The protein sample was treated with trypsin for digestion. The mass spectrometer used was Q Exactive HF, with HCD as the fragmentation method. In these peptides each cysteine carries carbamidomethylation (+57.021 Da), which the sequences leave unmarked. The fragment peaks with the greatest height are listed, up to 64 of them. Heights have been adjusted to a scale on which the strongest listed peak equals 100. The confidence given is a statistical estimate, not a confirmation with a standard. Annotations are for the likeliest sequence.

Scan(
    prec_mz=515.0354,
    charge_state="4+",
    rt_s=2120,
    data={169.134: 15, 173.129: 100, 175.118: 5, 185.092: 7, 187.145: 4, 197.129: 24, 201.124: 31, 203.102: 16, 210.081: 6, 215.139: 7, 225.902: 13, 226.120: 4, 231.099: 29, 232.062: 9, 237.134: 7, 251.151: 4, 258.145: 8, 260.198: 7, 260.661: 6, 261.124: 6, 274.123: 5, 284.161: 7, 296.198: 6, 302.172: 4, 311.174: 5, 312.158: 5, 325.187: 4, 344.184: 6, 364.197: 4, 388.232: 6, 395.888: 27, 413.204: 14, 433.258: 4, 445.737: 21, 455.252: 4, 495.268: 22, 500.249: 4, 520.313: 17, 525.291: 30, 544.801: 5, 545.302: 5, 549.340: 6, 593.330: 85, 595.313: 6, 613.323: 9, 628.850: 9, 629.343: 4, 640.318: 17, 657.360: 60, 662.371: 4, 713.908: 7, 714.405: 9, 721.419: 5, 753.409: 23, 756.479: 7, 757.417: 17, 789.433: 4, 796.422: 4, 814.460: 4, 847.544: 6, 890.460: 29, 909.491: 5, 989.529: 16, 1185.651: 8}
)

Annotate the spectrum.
{"y1": 175.12, "y4": 388.23, "y5": 525.29, "y6": 640.32, "y7": 753.41, "y8": 890.46, "y8^2": 445.74, "y9": 989.53, "y9^2": 495.27, "y10^2": 544.80, "y11": 1185.65, "y11^2": 593.33, "y11^3": 395.89, "y12^2": 628.85, "y13^2": 657.36, "y14^2": 713.91, "y15^2": 757.42, "b2": 201.12, "b3": 302.17, "b3-H2O": 284.16, "b4-H2O": 413.20, "b6-H2O": 613.32, "a2": 173.13, "int. PV-CO": 169.13, "int. LT-CO": 187.15, "int. PV": 197.13, "int. TE-CO": 203.10, "int. LT": 215.14, "int. GAP": 226.12, "int. TE": 231.10, "int. VH": 237.13, "int. HI": 251.15, "int. SIG": 258.15, "int. PVV": 296.20, "int. GAPV": 325.19, "int. LTE": 344.18, "int. PVVH": 433.26, "y10^2 iso1": 545.30, "y14^2 iso1": 714.41}

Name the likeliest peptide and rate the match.
SLTELSIGAPVVHIDHGVGR, probability 0.99

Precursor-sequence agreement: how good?
By calculation the m/z is 515.0339, which means an error of +2.9 ppm.

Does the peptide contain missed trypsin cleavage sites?
None were missed.